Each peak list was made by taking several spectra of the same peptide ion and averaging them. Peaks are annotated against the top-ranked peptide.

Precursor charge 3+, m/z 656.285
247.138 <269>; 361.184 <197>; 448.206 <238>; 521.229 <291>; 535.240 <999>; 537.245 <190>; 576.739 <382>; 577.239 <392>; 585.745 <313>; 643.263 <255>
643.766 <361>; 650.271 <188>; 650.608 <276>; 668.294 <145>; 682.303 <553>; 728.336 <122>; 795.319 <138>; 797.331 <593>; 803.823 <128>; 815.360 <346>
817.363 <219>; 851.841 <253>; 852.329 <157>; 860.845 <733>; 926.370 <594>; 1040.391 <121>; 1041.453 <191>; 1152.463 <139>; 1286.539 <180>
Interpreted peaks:
361.184,y3
448.206,y4
535.240,y5
682.303,y6
797.331,y7
926.370,y8
1152.463,y10
576.739,y10^2
860.845,y15^2
247.138,b2
728.336,b6
815.360,b7
1041.453,b9
521.229,b9^2
585.745,b10^2
643.263,b11^2
803.823,b14^2
851.841,y15-H2O^2
852.329,y15-NH3^2
577.239,b10-NH3^2
795.319,b14-NH3^2
650.271,precursor-H2O^3
650.608,precursor-NH3^3
643.766,b11^2 iso1
Likeliest peptide: FVDQHTSPEEDFSSADR (prob. 99%)
Cleavages seen: 9 of 16 | Order not shown by the fragments: F1-V2, D3-T6, P8-E9, A15-R17

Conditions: Sample species: Zea mays. Fragmentation method: CID.